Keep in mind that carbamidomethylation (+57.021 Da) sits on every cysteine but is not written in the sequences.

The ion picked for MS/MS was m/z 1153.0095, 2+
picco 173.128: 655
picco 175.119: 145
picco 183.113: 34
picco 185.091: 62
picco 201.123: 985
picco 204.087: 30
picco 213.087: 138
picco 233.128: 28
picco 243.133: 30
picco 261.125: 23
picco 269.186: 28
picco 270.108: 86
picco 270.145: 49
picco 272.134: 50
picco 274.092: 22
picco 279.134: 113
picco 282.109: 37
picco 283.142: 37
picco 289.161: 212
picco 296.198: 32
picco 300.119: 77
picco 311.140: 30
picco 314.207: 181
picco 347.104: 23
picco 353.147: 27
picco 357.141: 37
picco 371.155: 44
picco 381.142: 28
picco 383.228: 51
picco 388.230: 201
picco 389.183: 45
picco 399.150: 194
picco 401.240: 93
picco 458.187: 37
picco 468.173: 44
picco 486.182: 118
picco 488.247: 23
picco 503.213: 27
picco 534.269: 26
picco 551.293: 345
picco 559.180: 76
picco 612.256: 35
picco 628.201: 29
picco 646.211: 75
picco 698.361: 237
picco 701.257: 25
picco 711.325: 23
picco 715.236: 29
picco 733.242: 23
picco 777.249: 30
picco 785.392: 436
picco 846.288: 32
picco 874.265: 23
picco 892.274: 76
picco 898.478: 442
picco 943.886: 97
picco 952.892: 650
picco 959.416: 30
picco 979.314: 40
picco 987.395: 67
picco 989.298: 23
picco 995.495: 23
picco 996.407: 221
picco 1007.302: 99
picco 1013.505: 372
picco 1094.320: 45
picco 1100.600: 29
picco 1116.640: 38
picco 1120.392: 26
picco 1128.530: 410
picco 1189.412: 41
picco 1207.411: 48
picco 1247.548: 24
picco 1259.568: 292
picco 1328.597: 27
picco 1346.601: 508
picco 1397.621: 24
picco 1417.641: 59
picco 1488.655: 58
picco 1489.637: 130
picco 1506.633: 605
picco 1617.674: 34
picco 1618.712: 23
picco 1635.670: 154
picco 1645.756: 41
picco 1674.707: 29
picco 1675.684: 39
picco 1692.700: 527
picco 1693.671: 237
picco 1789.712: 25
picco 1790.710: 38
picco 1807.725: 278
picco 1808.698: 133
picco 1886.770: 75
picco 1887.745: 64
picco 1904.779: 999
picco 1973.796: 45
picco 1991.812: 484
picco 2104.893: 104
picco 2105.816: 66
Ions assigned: 173.128 a2+ | 175.119 y1+ | 183.113 b2-H2O+ | 185.091 int SP | 201.123 b2+ | 213.087 int PD | 270.108 int PDG | 272.134 y2-NH3+ | 282.109 int SPD-H2O | 283.142 int FY-CO | 289.161 y2+ | 296.198 b3-H2O+ | 300.119 int SPD | 311.140 int FY | 314.207 b3+ | 347.104 int GEC | 357.141 int SPDG | 383.228 b4-H2O+ | 388.230 y3+ | 399.150 int PDGE | 401.240 b4+ | 534.269 y4-NH3+ | 551.293 y4+ | 559.180 int PDGEC | 646.211 int PDGECS | 698.361 y5+ | 785.392 y6+ | 898.478 y7+ | 943.886 y16-H2O++ | 952.892 y16++ | 959.416 b9+ | 987.395 y17-H2O++ | 995.495 y8-H2O+ | 996.407 y17++ | 1013.505 y8+ | 1128.530 y9+ | 1259.568 y10+ | 1328.597 y11-H2O+ | 1346.601 y11+ | 1506.633 y12+ | 1617.674 y13-H2O+ | 1635.670 y13+ | 1675.684 y14-NH3+ | 1692.700 y14+ | 1789.712 y15-H2O+ | 1790.710 y15-NH3+ | 1807.725 y15+ | 1886.770 y16-H2O+ | 1887.745 y16-NH3+ | 1904.779 y16+ | 1973.796 y17-H2O+ | 1991.812 y17+ | 2104.893 y18+
Candidates, best first:
1. TVISPDGECSMDDLSFYVNR, confident
Elemental formula: C97H149N25O36S2
Calculated monoisotopic mass: 2304.0038 Da
Precursor mass error: +0.3 ppm
Explained intensity: 83%
From protein: A-kinase anchor protein 4 (AKAP4, A0A8U0MUB6)
Order not shown by the fragments: T1-V2

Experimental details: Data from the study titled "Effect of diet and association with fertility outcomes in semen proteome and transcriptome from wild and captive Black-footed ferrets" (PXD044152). The sample is from Mustela nigripes. Semen pellets lysed in RIPA buffer with protease/phosphatase inhibitors; S-Trap tryptic digestion; C18 nanoLC (60 min) on Orbitrap Exploris 480, data-dependent top-30 HCD acquisition; label-free quantification with MSFragger/IonQuant. Sample details: material: semen (pooled by diet group); method: C18 nanoLC 60 min, Orbitrap Exploris 480, data-dependent acquisition. Proteolytic enzyme: trypsin.